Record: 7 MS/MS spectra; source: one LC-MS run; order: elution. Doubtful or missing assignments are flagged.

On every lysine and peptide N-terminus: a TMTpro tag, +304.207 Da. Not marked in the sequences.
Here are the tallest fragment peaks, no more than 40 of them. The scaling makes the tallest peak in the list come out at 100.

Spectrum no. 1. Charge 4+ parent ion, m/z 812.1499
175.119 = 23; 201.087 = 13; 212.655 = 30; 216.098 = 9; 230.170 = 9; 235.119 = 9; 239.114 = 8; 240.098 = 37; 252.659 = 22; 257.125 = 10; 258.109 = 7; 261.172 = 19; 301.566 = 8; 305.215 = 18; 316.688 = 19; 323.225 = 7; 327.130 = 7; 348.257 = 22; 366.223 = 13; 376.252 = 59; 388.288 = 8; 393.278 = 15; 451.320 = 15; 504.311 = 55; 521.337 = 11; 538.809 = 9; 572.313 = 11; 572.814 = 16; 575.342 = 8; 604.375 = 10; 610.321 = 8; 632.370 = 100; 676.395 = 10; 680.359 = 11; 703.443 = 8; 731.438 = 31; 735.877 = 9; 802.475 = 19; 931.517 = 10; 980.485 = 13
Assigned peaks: 175.119 [y1]; 575.342 [y4]; 376.252 [b1]; 504.311 [b2]; 632.370 [b3]; 731.438 [b4]; 802.475 [b5]; 931.517 [b6]; 572.313 [y10-H3PO4²⁺]; 348.257 [a1]; 604.375 [a3]; 703.443 [a4]; 201.087 [internal AE]; 216.098 [internal QS]; 235.119 [internal PH]; 240.098 [internal EQ-H2O]; 257.125 [internal QQ]; 258.109 [internal EQ]; 305.215 [tag ion]; 572.814 [y10-H3PO4²⁺ M+1]
Rank 1: AQQVAEQQSQQEQGGTPPAPHS[Phospho]PFRR at M+2
Certainty: 80%
Runners-up: none found

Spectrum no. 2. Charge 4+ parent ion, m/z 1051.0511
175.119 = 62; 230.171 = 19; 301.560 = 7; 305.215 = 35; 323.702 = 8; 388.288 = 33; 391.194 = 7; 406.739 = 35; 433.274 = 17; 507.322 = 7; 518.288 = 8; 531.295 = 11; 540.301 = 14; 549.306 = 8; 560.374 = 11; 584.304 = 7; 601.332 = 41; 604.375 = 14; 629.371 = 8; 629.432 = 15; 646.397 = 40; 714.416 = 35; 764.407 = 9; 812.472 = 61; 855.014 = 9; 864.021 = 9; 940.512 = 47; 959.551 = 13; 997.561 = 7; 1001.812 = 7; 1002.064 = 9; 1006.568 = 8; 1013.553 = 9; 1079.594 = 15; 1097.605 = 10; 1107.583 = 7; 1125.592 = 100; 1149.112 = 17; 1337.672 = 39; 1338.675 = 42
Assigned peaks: 175.119 [y1]; 391.194 [y3]; 601.332 [y5]; 714.416 [y6]; 940.512 [y8]; 1125.592 [y10]; 1337.672 [y12]; 433.274 [b1]; 646.397 [b3]; 323.702 [b3²⁺]; 584.304 [y5-NH3]; 1107.583 [y10-H2O]; 629.371 [b3-NH3]; 812.472 [b5-H3PO4]; 406.739 [b5-H3PO4²⁺]; 1097.605 [b8-H3PO4]; 549.306 [b8-H3PO4²⁺]; 629.432 [internal PVK]; 305.215 [tag ion]; 1338.675 [y12 M+1]
Rank 1: QGRPS[Phospho]PTSPVKPSS[Phospho]PASKPDGQPELPLTDR at M+2
Certainty: 45%
Runners-up: QGRPS[Phospho]PTSPVKPSSPAS[Phospho]KPDGQPELPLTDR at M+2, 20%; QGRPS[Phospho]PTSPVKPS[Phospho]SPASKPDGQPELPLTDR at M+2, 15%
The site of the modification is ambiguous.

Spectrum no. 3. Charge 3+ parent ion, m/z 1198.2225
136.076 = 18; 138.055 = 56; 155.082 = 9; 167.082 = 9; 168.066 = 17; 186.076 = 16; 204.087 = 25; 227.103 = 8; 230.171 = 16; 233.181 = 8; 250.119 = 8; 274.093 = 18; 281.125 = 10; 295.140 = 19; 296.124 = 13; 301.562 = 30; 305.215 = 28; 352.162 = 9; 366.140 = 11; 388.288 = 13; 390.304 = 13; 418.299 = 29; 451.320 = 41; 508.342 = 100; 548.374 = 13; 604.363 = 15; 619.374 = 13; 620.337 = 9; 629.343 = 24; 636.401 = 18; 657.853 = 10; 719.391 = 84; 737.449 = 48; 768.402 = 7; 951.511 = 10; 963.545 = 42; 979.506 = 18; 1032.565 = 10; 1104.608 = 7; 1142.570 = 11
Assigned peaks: 451.320 [y1]; 508.342 [y2]; 636.401 [y3]; 737.449 [y4]; 963.545 [y6]; 418.299 [b1]; 604.363 [b3]; 719.391 [b4]; 979.506 [b6]; 1142.570 [b7]; 619.374 [y3-NH3]; 1032.565 [y7-H3PO4]; 629.343 [y10-H3PO4²⁺]; 657.853 [y11-H3PO4²⁺]; 390.304 [a1]; 951.511 [a6]; 155.082 [internal GP]; 227.103 [internal PE]; 136.076 [imm. Y]; 305.215 [tag ion]
Rank 1: LGEDPYYTENGGGQGYSSGPGAS[Phospho]PETQGK at M+1
Certainty: 90%
Runners-up: none found
Formula: C139[13C]14H230N35[15N]4O58P
Explained intensity: 64%
Cleavages seen: 10 of 28

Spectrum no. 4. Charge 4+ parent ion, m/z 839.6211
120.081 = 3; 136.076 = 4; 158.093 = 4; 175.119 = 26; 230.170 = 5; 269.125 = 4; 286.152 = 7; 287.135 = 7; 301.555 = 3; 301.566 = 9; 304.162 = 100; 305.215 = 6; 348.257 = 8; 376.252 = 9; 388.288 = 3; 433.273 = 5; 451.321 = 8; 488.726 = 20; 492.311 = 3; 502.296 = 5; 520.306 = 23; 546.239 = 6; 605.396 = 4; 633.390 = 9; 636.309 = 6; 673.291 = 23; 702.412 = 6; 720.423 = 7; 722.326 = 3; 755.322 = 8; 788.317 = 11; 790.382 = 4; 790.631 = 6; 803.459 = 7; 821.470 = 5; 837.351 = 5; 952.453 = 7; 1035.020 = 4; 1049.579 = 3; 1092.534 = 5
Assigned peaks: 175.119 [y1]; 304.162 [y2]; 488.726 [y8²⁺]; 546.239 [y9²⁺]; 376.252 [b1]; 433.273 [b2]; 520.306 [b3]; 633.390 [b4]; 720.423 [b5]; 821.470 [b6]; 1049.579 [b8]; 158.093 [y1-NH3]; 286.152 [y2-H2O]; 287.135 [y2-NH3]; 502.296 [b3-H2O]; 702.412 [b5-H2O]; 803.459 [b6-H2O]; 348.257 [a1]; 492.311 [a3]; 605.396 [a4]; 120.081 [imm. F]; 136.076 [imm. Y]; 305.215 [tag ion]
Rank 1: AGSISTLDS[Phospho]LDFARYS[Phospho]DDGNRETDER at M+1
Certainty: 45%
Runners-up: AGSISTLDS[Phospho]LDFARY[Phospho]SDDGNRETDER at M+1, 25%; AGSISTLDSLDFARY[Phospho]S[Phospho]DDGNRETDER at M+1, 20%
The site of the modification is ambiguous.

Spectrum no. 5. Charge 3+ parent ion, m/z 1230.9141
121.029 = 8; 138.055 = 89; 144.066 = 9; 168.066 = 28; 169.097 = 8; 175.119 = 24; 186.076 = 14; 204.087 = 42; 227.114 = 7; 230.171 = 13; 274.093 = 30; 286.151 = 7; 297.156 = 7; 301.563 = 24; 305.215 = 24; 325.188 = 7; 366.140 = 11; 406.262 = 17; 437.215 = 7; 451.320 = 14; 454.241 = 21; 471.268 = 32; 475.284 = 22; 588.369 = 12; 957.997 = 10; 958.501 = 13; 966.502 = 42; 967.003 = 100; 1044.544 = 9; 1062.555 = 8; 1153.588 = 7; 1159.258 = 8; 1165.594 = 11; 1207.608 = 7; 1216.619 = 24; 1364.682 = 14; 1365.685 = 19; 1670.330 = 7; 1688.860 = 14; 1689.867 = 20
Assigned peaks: 175.119 [y1]; 471.268 [y4]; 1364.682 [y13]; 1688.860 [y16]; 966.502 [y18²⁺]; 406.262 [b1]; 286.151 [y2-NH3]; 454.241 [y4-NH3]; 957.997 [y18-NH3²⁺]; 1207.608 [y23-NH3²⁺]; 475.284 [b2-H3PO4]; 588.369 [b3-H3PO4]; 297.156 [internal PAQ]; 325.188 [internal PLN]; 305.215 [tag ion]; 958.501 [y18-NH3²⁺ M+1]; 967.003 [y18²⁺ M+1]; 1365.685 [y13 M+1]; 1689.867 [y16 M+1]
Rank 1: TS[Phospho]LGSGFGS[Phospho]PSVTDSRPLNPSAYSSSTLPAQR at M+2
Certainty: 45%
Runners-up: TS[Phospho]LGS[Phospho]GFGSPSVTDSRPLNPSAYSSSTLPAQR at M+2, 10%; TS[Phospho]LGSGFGSPS[Phospho]VTDSRPLNPSAYSSSTLPAQR at M+2, 10%; TS[Phospho]LGSGFGSPSVT[Phospho]DSRPLNPSAYSSSTLPAQR at M+2, 5%
The site of the modification is ambiguous.

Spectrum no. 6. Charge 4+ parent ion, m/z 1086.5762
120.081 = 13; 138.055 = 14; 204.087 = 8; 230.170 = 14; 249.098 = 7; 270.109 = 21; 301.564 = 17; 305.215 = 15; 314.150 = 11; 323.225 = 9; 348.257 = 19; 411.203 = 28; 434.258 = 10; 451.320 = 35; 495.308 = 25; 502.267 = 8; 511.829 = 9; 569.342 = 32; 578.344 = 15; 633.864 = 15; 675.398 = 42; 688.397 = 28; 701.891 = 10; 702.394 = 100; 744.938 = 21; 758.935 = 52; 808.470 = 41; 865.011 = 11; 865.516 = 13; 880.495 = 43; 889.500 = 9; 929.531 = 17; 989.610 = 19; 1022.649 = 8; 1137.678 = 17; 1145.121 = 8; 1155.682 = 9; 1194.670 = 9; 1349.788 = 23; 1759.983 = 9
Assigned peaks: 451.320 [y1]; 989.610 [y6]; 495.308 [y6²⁺]; 1022.649 [b4]; 511.829 [b4²⁺]; 1137.678 [b5]; 569.342 [b5²⁺]; 633.864 [b6²⁺]; 702.394 [b7²⁺]; 758.935 [b8²⁺]; 808.470 [b9²⁺]; 865.011 [b10²⁺]; 929.531 [b11²⁺]; 1155.682 [y8-H3PO4]; 578.344 [y8-H3PO4²⁺]; 1349.788 [y10-H3PO4]; 675.398 [y10-H3PO4²⁺]; 270.109 [internal PGD]; 120.081 [imm. F]; 305.215 [tag ion]; 865.516 [b10²⁺ M+1]
Rank 1: GIKDDEHIVLEPGDLFPPFS[Phospho]PPPS[Phospho]PRGEVK at M+1
Certainty: 90%
Runners-up: none found
Formula: C174[13C]21H306N40[15N]6O60P2
Explained intensity: 65%
Cleavages seen: 10 of 29

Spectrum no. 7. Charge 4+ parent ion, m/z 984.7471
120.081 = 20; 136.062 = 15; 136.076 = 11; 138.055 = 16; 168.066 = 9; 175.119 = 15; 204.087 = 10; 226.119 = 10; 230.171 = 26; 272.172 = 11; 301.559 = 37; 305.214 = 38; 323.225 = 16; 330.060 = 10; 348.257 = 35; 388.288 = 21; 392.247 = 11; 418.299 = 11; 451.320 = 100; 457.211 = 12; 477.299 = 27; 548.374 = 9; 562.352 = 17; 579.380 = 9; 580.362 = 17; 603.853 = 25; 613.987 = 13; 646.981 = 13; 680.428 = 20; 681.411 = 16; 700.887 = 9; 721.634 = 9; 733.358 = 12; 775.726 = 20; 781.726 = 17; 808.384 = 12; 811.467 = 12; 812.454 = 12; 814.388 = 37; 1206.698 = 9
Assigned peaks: 451.320 [y1]; 579.380 [y2]; 680.428 [y3]; 811.467 [y4]; 477.299 [b3²⁺]; 733.358 [b15³⁺]; 814.388 [b17³⁺]; 562.352 [y2-NH3]; 1206.698 [b6-H3PO4]; 603.853 [b6-H3PO4²⁺]; 305.214 [tag ion]
Rank 1: KSEPSS[Phospho]PDHGSSAIEQDLAALDAEMTQK at M+1
Certainty: 70%
Runners-up: KSEPS[Phospho]SPDHGSSAIEQDLAALDAEMTQK at M+1, 15%
The site of the modification is ambiguous.

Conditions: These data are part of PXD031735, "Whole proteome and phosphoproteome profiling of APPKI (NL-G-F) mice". Taxon: Mus musculus. Recorded for this sample: material: brain. Digestion protease: trypsin. Fragmentation by HCD; spectra measured on Q Exactive HF.